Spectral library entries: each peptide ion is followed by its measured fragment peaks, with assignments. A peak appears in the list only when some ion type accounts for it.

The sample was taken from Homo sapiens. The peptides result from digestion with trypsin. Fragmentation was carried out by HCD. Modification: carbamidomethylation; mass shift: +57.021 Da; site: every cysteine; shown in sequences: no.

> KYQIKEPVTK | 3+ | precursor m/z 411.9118
> 129.102, 90 = y_1-H2O+
> 130.086, 23 = y_1-NH3+
> 136.077, 13 = immonium Y
> 147.113, 32 = y_1+
> 169.134, 16 = PV-CO internal
> 197.129, 11 = PV internal
> 222.644, 33 = y_4++
> 230.151, 12 = y_2-H2O+
> 248.160, 41 = y_2+
> 292.130, 24 = YQ internal
> 387.215, 17 = b_6-NH3++
> 403.198, 35 = b_3-NH3+
> 406.236, 100 = prec-NH3+++
> 420.224, 10 = b_3+
> 444.283, 54 = y_4+
> 463.276, 14 = y_8-NH3++
> 516.280, 22 = b_4-NH3+
> 533.308, 18 = b_4+
> 553.319, 51 = y_9++
> 555.314, 19 = y_5-H2O+
> 573.325, 14 = y_5+
> 701.422, 17 = y_6+
> 814.504, 12 = y_7+
Conf.: near certain

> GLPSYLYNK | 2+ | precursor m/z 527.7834
> 129.103, 25 = y_1-H2O+
> 130.086, 6 = y_1-NH3+
> 136.076, 20 = immonium Y
> 143.118, 77 = a_2+
> 147.113, 18 = y_1+
> 157.098, 22 = PS-CO internal
> 167.081, 3 = PS-H2O internal
> 171.113, 7 = b_2+
> 185.092, 19 = PS internal
> 251.102, 5 = SY internal
> 261.156, 23 = y_2+
> 278.115, 4 = YN internal
> 330.145, 17 = PSY-H2O internal
> 348.156, 21 = PSY internal
> 364.188, 6 = SYL internal
> 424.220, 26 = y_3+
> 442.729, 100 = y_7++
> 461.239, 17 = LPSY internal
> 537.307, 16 = y_4+
> 700.370, 42 = y_5+
> 787.398, 70 = y_6+
> 884.453, 55 = y_7+
Conf.: near certain

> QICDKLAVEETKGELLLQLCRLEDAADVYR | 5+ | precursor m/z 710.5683
> 175.119, 23 = y_1+
> 214.155, 36 = a_2+
> 242.150, 14 = b_2+
> 338.182, 13 = y_2+
> 437.250, 60 = y_3+
> 552.276, 50 = y_4+
> 623.314, 14 = y_5+
> 684.325, 27 = y_11++
> 694.355, 23 = y_6+
> 740.864, 58 = y_12++
> 741.365, 76 = b_6-NH3+
> 796.386, 32 = y_13-NH3++
> 804.893, 100 = y_13++
> 812.399, 27 = b_7-NH3+
> 829.429, 14 = b_7+
> 848.932, 22 = b_15-H2O++
> 857.939, 21 = b_15++
> 861.433, 62 = y_14++
> 905.476, 13 = b_16-H2O++
> 931.141, 15 = y_24+++
> 1067.556, 24 = y_18++
Conf.: near certain

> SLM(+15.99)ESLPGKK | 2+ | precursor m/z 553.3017
> 129.103, 18 = y_1-H2O+
> 130.087, 3 = y_1-NH3+
> 147.113, 12 = y_1+
> 173.129, 100 = a_2+
> 186.124, 3 = GK internal
> 201.124, 33 = b_2+
> 249.091, 3 = M(+15.99)E-CO internal
> 259.075, 3 = M(+15.99)E-H2O internal
> 275.208, 3 = y_2+
> 277.086, 15 = M(+15.99)E internal
> 283.177, 38 = PGK internal
> 332.230, 7 = y_3+
> 348.160, 9 = b_3+
> 364.119, 3 = M(+15.99)ES internal
> 411.272, 6 = y_4-H2O+
> 421.244, 15 = y_8-CH4SO++
> 429.283, 81 = y_4+
> 444.238, 2 = y_8-H2O++
> 453.243, 57 = y_8++
> 477.204, 6 = b_4+
> 509.786, 7 = y_9++
> 510.287, 8 = y_9++ isotope
> 521.302, 29 = prec-CH4SO++
> 542.366, 11 = y_5+
> 544.296, 6 = prec-H2O++
> 613.324, 2 = b_6-CH4SO+
> 629.400, 31 = y_6+
> 740.433, 9 = y_7-H2O+
> 758.442, 45 = y_7+
> 841.480, 29 = y_8-CH4SO+
> 887.461, 5 = y_8-H2O+
> 905.480, 48 = y_8+
Conf.: near certain